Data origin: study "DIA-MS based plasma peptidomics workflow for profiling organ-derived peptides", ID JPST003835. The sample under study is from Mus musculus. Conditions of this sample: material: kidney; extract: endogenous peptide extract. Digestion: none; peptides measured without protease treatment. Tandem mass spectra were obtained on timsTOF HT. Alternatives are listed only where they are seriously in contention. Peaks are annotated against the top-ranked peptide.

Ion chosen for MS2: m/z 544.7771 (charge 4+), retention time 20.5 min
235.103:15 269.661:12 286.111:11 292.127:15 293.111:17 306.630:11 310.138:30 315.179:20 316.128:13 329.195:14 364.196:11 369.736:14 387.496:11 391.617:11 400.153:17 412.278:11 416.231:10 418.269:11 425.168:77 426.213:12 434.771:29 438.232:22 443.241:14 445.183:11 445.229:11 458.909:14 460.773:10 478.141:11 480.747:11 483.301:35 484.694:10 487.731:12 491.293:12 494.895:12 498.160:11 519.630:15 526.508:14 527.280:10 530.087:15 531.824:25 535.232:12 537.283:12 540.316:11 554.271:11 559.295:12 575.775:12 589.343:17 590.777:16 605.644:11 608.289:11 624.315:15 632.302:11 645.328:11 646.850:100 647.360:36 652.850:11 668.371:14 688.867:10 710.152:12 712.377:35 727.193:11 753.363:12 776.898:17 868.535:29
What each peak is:
y2-H2O: 292.127
y2-NH3: 293.111
y2: 310.138
internal PPDD: 425.168
b7++: 434.771
y3: 438.232
internal WKQ: 443.241
b8++: 483.301
b9++: 531.824
b10++: 589.343
y4: 624.315
b11++: 646.850
b12++: 712.377
y5: 753.363
b13++: 776.898
b7: 868.535
First choice: KRKVEINPPDDMEWKQY
Confidence in the match: high
Intensity explained: 45% | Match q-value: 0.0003 | Protein's organism: Mus musculus